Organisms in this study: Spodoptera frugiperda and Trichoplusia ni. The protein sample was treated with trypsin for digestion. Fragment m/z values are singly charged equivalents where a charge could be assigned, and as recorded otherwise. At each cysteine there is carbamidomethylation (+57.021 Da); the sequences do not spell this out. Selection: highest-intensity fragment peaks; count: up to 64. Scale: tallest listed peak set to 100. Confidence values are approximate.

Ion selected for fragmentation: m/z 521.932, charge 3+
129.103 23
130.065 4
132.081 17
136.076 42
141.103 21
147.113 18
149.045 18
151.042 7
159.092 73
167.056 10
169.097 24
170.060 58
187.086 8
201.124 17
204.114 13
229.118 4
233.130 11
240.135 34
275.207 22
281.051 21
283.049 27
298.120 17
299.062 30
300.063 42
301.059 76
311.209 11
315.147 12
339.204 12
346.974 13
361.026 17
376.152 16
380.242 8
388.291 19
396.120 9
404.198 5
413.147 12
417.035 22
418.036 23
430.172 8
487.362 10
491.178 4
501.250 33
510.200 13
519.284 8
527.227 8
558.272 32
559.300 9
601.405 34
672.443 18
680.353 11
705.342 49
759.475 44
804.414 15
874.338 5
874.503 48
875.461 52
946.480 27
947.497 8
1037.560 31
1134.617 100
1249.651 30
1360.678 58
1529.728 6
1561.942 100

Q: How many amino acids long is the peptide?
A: Residues: 13.

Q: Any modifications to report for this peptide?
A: No.

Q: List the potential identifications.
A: WQDPYDSANVIKK
Confidence: 99%

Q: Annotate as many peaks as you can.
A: 129.103 = y1-H2O+, 136.076 = immonium Y, 147.113 = y1+, 159.092 = immonium W, 275.207 = y2+, 298.120 = b2-NH3+, 315.147 = b2+, 376.152 = int DPY, 380.242 = y7++, 388.291 = y3+, 413.147 = b3-NH3+, 430.172 = b3+, 487.362 = y4+, 491.178 = int DPYD, 510.200 = b4-NH3+, 519.284 = y9++, 527.227 = b4+, 559.300 = y10-NH3++, 601.405 = y5+, 672.443 = y6+, 680.353 = y12-H2O++, 759.475 = y7+, 874.338 = b7-H2O+, 874.503 = y8+, 1037.560 = y9+, 1134.617 = y10+, 1249.651 = y11+, 1360.678 = y12-NH3+

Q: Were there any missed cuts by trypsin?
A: The missed-cleavage count is 1, with no cut after K12.

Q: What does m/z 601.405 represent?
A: The peak at m/z 601.405 is y5+: the last 5 residues (NVIKK), charge 1+.

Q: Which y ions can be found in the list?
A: y1, y2, y3, y4, y5, y6, y7, y8, y9, y10 and y11.

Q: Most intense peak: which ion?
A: The ion observed at m/z 1134.617 is y10+. It represents the last 10 residues (PYDSANVIKK), charge 1+.